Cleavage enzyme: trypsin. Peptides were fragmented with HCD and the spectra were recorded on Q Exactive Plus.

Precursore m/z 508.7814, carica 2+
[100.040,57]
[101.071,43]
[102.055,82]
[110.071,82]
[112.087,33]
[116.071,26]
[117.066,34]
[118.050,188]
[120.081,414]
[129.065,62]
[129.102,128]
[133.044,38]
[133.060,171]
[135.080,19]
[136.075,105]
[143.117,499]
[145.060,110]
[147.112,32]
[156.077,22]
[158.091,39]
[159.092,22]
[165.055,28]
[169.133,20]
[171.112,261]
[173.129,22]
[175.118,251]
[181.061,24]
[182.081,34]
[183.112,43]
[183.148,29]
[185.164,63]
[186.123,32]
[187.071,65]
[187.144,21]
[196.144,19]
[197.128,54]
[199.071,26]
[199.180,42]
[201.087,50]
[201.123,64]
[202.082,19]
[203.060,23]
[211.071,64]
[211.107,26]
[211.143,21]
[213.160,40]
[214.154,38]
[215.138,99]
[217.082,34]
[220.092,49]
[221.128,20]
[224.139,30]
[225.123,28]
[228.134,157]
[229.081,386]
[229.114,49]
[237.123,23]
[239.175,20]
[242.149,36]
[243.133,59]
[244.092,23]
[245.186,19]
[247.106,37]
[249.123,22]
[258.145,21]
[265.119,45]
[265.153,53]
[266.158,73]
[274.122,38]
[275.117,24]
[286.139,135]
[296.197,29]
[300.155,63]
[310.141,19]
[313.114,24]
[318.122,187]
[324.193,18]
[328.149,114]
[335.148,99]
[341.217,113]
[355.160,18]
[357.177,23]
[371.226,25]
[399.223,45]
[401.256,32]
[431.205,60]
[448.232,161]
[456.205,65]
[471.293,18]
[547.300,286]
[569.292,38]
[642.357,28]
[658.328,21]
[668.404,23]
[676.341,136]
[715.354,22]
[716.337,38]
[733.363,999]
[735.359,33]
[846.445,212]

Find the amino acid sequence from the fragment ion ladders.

Since the precursor at m/z 508.7814 has charge 2+, its neutral mass is 1015.548 Da.

For the y series, read from the C-terminus and start from water plus a proton (19.018):
y1 175.118: +156.100 = R
y2 335.148: +160.030 = C(+57.02)
y3 448.232: +113.084 = L/I
y4 547.300: +99.068 = V
y5 676.341: +129.041 = E
y6 733.363: +57.022 = G
y7 846.445: +113.082 = L/I
From the last y ion to the intact peptide (MH+): 170.11 = a gap that could be A + V, or G + L/I

b series (read from the N-terminus; start 1.007, a proton):
b2 171.112: +170.105 = a gap that could be A + V, or G + L/I
b4 341.217: +170.105 = a gap that could be A + V, or G + L/I

From these steps alone: {170.105}LGEVLC(cam)R. Mass does not tell L from I, so L stands for either.

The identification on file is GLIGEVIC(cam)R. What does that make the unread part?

170.105 Da is GL, whose residues add up to 170.106.
Total: 1015.548 Da calculated, 1015.548 Da from the precursor.

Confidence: very strong
Assigned peaks: immonium E 102.055; immonium R-17 112.087; immonium C(cam) 133.044; a2 143.117; y1-17 158.091; b2 171.112; y1 175.118; VI-28 internal 185.164; GE internal 187.071; VI internal 213.160; IC(cam) internal 274.122; GEV internal 286.139; IGE internal 300.155; y2-17 318.122; y2 335.148; b4 341.217; IGEV internal 399.223; y3-17 431.205; y3 448.232; y4 547.300; y5-18 658.328; y5 676.341; y6-18 715.354; y6-17 716.337; y6 733.363; y7 846.445